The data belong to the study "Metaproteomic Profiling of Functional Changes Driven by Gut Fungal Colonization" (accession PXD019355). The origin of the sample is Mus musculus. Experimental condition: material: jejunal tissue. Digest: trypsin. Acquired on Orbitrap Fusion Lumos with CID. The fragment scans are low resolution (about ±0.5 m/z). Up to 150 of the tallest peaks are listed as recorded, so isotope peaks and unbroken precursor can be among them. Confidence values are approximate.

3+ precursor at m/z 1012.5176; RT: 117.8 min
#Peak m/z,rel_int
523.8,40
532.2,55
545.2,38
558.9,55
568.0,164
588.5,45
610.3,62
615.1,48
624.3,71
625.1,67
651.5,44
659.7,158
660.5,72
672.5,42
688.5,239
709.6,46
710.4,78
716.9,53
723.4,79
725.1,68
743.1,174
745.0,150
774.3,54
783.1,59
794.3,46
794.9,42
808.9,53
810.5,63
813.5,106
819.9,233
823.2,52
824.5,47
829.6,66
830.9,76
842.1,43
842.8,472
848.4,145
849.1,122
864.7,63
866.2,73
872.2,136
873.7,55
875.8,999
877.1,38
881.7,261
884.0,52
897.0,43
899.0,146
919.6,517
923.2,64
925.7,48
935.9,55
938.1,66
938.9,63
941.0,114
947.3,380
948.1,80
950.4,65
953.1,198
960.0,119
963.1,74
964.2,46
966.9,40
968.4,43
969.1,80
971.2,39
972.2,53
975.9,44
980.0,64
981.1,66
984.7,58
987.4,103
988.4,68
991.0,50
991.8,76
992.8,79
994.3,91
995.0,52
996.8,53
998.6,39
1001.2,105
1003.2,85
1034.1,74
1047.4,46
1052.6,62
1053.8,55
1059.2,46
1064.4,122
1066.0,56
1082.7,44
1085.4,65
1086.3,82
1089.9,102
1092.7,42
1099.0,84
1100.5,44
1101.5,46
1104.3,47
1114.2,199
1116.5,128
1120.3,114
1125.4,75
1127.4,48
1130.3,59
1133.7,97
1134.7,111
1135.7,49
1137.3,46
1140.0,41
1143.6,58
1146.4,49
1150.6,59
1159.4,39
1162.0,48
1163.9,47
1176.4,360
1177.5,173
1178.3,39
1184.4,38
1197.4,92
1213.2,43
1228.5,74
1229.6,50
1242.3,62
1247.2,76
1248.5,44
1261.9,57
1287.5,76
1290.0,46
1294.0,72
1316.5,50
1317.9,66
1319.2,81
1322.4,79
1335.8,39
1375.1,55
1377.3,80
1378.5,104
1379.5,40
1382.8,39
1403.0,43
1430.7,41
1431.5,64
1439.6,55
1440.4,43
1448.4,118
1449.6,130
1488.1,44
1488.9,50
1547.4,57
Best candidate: [TMT6plex]-SVEGC[Carbamidomethyl]ADDALAGLVASNPDLQLLQGHR (likely, 75%)
Neutral mass: 3034.531 Da
Fragment matches:
y5 610.3
y6 +L 723.4
y10 1176.4
y19^2 987.4
b9 1134.7
b12^2 +LAG 688.5
b13^2 +L 745.0
b9-H2O 1116.5
b9 iso1 1135.7
y10 iso1 1177.5